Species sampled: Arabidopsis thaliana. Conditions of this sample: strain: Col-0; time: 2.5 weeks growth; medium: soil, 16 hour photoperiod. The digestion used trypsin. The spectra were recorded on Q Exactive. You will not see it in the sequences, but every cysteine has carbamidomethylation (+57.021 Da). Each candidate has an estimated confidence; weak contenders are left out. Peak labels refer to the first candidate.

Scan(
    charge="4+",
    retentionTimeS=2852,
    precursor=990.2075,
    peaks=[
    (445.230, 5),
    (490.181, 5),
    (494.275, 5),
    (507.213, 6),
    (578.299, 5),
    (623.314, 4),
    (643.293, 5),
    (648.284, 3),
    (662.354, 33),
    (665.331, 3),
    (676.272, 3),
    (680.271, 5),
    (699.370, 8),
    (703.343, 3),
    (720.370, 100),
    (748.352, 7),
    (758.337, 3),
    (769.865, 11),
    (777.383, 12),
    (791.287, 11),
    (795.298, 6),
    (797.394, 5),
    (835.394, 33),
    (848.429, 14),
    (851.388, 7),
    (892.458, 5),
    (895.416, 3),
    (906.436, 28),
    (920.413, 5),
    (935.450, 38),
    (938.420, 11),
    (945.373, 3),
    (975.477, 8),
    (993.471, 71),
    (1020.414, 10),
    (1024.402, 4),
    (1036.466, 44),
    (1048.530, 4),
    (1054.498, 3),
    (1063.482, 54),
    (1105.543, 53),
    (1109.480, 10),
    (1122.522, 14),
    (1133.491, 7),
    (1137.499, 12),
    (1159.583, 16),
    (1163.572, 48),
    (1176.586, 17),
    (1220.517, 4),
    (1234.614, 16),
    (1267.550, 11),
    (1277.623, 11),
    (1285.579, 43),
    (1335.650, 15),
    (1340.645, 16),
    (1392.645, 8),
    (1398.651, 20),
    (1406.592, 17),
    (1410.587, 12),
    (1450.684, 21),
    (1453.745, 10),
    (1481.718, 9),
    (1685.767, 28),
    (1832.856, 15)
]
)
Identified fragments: 494.275 y4, 623.314 y5, 720.370 y6, 835.394 y7, 906.436 y8, 993.471 y9, 1163.572 y11, 1234.614 y12, 1335.650 y13, 1450.684 y14, 1063.482 y20^2+, 578.299 b5, 665.331 b6, 851.388 b8, 938.420 b9, 1122.522 b11, 1285.579 b12, 1398.651 b13, 1685.767 b16, 1832.856 b17, 703.343 y6-NH3, 920.413 b9-H2O, 1267.550 b12-H2O, 1481.718 b14-H2O, 676.272 internal-PGDYGW
Peptide: YLGPFSGESPSYLTGEFPGDYGWDTAGLSADPETFAR 0.90
Modifications: none | Formula: C181H249N41O60 | Mass error: +8.0 ppm | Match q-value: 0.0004 | Precursor neutral mass: 3956.801 Da